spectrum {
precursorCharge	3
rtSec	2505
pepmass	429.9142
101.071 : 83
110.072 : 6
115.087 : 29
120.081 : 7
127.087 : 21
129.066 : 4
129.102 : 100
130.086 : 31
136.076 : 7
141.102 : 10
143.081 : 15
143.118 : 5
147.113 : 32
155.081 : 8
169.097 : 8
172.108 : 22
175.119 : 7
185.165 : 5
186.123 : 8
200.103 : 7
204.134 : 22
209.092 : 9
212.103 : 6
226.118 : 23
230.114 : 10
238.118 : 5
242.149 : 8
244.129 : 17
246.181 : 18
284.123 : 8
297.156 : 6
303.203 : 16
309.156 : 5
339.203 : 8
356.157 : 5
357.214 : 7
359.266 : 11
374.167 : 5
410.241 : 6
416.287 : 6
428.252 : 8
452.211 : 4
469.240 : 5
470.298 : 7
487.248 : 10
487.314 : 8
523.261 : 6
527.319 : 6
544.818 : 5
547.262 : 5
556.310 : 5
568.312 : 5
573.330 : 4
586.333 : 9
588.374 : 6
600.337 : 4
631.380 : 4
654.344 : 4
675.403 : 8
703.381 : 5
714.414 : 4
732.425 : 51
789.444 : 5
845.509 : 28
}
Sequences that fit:
* (cam)-AADKLGSTQIVK [0.65]
* AAD(cam)KLGSTQIVK [0.15]
* AADK(cam)LGSTQIVK [0.05]
Positional isomers that this scan does not fully resolve.
Protein match: BPI fold-containing family B member 1 (BPIFB1, Q8TDL5) | Location: 328-339 | Observed mass: 1286.721 Da
Fragment matches (first sequence):
- 147.113: y1
- 246.181: y2
- 359.266: y3
- 588.374: y5
- 675.403: y6
- 732.425: y7
- 845.509: y8
- 544.818: y10++
- 129.066: b1
- 200.103: b2
- 556.310: b5
- 129.102: y1-H2O
- 130.086: y1-NH3
- 470.298: y4-NH3
- 714.414: y7-H2O
- 101.071: a1
- 172.108: a2
- 212.103: int. TQ-H2O
- 230.114: int. TQ
- 242.149: int. QI
- 244.129: int. DK
- 357.214: int. DKL
- 374.167: int. GSTQ
- 428.252: int. ADKL

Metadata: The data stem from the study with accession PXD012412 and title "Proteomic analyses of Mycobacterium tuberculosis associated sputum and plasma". Species in the dataset: Mycobacterium tuberculosis and Homo sapiens. Recorded for this sample: extract: FASP tryptic digest. Enzyme used for proteolysis: trypsin. The instrument was Q Exactive, and the fragmentation method was HCD.